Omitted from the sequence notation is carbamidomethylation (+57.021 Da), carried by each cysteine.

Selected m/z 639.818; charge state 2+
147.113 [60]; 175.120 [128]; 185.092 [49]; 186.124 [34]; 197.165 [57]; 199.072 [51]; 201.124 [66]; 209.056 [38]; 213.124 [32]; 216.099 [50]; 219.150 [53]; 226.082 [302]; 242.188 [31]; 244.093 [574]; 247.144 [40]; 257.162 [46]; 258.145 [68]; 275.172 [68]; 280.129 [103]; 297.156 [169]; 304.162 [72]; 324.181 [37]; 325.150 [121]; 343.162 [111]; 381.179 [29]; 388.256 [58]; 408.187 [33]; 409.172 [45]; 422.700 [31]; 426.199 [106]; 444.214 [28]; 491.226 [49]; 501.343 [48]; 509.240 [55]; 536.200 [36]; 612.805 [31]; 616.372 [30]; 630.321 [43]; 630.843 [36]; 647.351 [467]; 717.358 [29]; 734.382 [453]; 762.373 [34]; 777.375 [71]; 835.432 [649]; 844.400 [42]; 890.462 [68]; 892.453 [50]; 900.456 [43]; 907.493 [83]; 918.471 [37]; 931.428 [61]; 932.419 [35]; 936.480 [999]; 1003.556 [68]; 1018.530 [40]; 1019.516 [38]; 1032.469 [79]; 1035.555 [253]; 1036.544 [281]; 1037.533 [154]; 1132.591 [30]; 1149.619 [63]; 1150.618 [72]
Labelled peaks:
175.120 → y1
304.162 → y2
647.351 → y5
324.181 → y5^2
734.382 → y6
835.432 → y7
936.480 → y8
1035.555 → y9
244.093 → b2
343.162 → b3
444.214 → b4
630.321 → y5-17
717.358 → y6-17
918.471 → y8-18
1018.530 → y9-17
226.082 → b2-18
325.150 → b3-18
426.199 → b4-18
216.099 → a2
185.092 → int. SP
201.124 → int. VT
219.150 → int. FV-28
247.144 → int. FV
Possible identities: {"ENVTTSPFVER": "99%"}
Explained intensity: 65%
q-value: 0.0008
Protein's organism: Hypsibius exemplaris

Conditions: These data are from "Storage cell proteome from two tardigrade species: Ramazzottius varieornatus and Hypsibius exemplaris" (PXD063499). Organisms in this study: Ramazzottius varieornatus and Hypsibius exemplaris. Proteins were subjected to digestion with trypsin. Acquisition: HCD on Orbitrap Exploris 480.